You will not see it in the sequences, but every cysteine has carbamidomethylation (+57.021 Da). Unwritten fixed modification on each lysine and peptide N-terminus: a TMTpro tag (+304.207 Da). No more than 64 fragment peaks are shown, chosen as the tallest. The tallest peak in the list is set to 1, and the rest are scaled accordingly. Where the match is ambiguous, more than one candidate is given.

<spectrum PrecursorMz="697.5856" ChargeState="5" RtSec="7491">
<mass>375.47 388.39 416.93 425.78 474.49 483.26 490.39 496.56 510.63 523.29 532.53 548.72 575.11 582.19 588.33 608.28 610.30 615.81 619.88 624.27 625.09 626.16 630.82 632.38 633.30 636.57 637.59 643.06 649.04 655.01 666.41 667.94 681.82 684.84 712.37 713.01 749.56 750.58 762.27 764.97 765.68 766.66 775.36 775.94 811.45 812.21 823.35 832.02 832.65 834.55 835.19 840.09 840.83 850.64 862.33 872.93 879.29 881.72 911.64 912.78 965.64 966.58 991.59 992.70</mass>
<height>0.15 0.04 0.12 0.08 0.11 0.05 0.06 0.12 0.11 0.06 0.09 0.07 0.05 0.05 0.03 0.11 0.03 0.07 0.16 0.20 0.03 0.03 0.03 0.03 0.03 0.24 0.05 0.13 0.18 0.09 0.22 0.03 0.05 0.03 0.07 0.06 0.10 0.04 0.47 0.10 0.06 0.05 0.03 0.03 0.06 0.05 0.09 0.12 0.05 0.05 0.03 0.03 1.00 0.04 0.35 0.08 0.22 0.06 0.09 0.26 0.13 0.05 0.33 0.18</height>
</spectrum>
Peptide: FAILTDPNSNDGLVTVVKPIDFETNR (0.90)
Modified residues: only the fixed ones | Monoisotopic mass: 3482.8906 Da | Error: +0.3 ppm | Share of listed intensity explained: 55% | Bond coverage: 10 of 25 | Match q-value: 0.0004 | Neutral mass: 3482.892 Da | Order taken from the database: F1-A2, P7-L13, T15-V16, V17-K18, P19-D21, F22-R26
Marked peaks:
375.47: b(4)^2+
496.56: y(8)^2+
523.29: b(2)
636.57: b(3)
637.59: b(3) iso1
666.41: y(5)
749.56: b(4)
750.58: b(4) iso1
762.27: y(10)^2+
832.02: b(13)^2+
840.83: y(20)^3+
850.64: b(5)
862.33: y(12)^2+
911.64: y(13)^2+
912.78: y(22)^3+
965.64: b(6)
966.58: b(6) iso1
991.59: y(8)
992.70: y(8) iso1

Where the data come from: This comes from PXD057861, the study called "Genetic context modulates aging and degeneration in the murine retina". The origin of the sample is Mus musculus. Conditions of this sample: material: retina; mixed conditions: nine mouse strains at 4, 12 and 18 months, both sexes, plus pooled carrier channel. The peptides come from proteins digested with trypsin. Precursors were fragmented using CID; instrument: Orbitrap Eclipse. MS2 resolution: low (0.5 m/z tolerance).